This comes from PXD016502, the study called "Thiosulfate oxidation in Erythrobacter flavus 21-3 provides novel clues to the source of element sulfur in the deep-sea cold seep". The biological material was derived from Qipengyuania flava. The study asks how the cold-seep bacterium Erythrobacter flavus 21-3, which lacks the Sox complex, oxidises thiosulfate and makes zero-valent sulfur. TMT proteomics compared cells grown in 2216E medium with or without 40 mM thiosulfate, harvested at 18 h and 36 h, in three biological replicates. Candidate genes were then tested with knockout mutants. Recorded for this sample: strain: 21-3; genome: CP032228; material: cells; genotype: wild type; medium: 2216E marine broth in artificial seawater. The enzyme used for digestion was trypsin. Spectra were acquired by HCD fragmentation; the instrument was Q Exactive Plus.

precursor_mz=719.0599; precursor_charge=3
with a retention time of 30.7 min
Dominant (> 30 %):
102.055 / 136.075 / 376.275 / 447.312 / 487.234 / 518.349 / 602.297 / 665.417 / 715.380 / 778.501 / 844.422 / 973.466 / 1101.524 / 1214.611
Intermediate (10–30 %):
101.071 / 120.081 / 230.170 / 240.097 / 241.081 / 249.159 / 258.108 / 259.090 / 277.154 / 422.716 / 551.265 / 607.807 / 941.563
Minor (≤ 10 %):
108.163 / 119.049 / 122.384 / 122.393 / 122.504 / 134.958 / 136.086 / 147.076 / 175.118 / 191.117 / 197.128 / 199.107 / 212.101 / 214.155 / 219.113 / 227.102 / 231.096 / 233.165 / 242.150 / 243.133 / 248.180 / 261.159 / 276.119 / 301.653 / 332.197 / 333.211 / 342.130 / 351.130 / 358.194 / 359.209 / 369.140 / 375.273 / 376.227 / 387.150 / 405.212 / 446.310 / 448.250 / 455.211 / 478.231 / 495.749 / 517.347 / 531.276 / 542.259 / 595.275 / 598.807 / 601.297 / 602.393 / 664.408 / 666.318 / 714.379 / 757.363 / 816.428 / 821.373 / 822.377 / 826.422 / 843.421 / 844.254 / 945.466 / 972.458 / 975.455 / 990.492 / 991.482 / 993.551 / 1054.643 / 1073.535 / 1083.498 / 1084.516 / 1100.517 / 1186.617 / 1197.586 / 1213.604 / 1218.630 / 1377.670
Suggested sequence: (tmt)-EQDLEEQLYLFAAK(tmt)
Certainty: 0.99
Chemical formula: C93[13C]8H157N19[15N]2O30; Monoisotopic mass: 2154.1614 Da; Explained intensity: 81%; Bond coverage: 12 of 13; Order not fixed by the main ion series: Q2-D3
Explained peaks: {"101.071": "Q immonium", "102.055": "E immonium", "120.081": "F immonium", "136.075": "Y immonium", "191.117": "int FA-CO", "214.155": "int QL-CO", "219.113": "int FA", "230.170": "cleaved tag", "231.096": "int EE-CO", "233.165": "int LF-CO", "240.097": "int EQ-H2O", "241.081": "int EE-H2O", "242.150": "int QL", "243.133": "int LE", "249.159": "int LY-CO", "258.108": "int EQ", "259.090": "int EE", "261.159": "int LF", "277.154": "int LY", "332.197": "int LFA", "333.211": "y4++", "359.209": "b1+", "369.140": "int EEQ-H2O", "376.275": "y1+", "387.150": "int EEQ", "405.212": "int QLY", "447.312": "y2+", "518.349": "y3+", "602.297": "b3+", "665.417": "y4+", "715.380": "b4+", "778.501": "y5+", "816.428": "a5+", "844.422": "b5+", "941.563": "y6+", "945.466": "a6+", "973.466": "b6+", "1054.643": "y7+", "1073.535": "a7+", "1101.524": "b7+", "1186.617": "a8+", "1197.586": "b8-NH3+", "1214.611": "b8+", "1377.670": "b9+"}